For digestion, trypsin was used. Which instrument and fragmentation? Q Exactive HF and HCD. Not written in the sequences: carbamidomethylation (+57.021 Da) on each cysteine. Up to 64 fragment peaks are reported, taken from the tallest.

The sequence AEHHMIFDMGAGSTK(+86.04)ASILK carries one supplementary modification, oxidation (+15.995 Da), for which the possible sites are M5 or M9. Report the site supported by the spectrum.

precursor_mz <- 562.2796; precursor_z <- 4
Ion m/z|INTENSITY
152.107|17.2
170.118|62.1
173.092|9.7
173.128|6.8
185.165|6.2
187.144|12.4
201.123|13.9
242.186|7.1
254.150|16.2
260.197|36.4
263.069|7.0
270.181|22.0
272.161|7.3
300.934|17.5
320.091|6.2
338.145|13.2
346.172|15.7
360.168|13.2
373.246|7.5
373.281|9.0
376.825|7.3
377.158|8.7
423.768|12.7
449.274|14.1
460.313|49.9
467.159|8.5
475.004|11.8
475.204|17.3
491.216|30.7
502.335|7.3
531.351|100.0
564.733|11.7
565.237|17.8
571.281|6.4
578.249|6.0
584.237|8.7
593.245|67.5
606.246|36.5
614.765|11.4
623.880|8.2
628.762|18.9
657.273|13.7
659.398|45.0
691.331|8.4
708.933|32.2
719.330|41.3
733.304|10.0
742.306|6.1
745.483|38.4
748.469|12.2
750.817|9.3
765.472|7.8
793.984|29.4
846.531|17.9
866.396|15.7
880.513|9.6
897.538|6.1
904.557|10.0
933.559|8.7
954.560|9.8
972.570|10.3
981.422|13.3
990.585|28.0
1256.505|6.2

Evidence: b8++ at 491.216, b5 at 606.246 and b6 at 719.330. Fits M9. Does not fit M5. Assigned site M9: AEHHMIFDM(+15.99)GAGSTK(+86.04)ASILK.

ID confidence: very likely
Labelled peaks:
173.092  a2
173.128  SI-CO internal
187.144  y3++
201.123  SI internal
242.186  y2-H2O
254.150  ASI-H2O internal
260.197  y2
263.069  DM(+15.99) internal
272.161  ASI internal
320.091  DM(+15.99)G internal
338.145  b3
360.168  b6++
373.246  y6++
373.281  y3
376.825  b9+++
377.158  b9+++ M+1
423.768  y7++
460.313  y4
467.159  FDM(+15.99)G internal
475.204  b4
491.216  b8++
531.351  y5
564.733  b9++
578.249  a5
584.237  b10-H2O++
593.245  b10++
606.246  b5
628.762  b11++
657.273  b12++
691.331  a6
719.330  b6
742.306  b14-H2O++
745.483  y6
846.531  y7
866.396  b7
933.559  y8
972.570  y9-H2O
981.422  b8
990.585  y9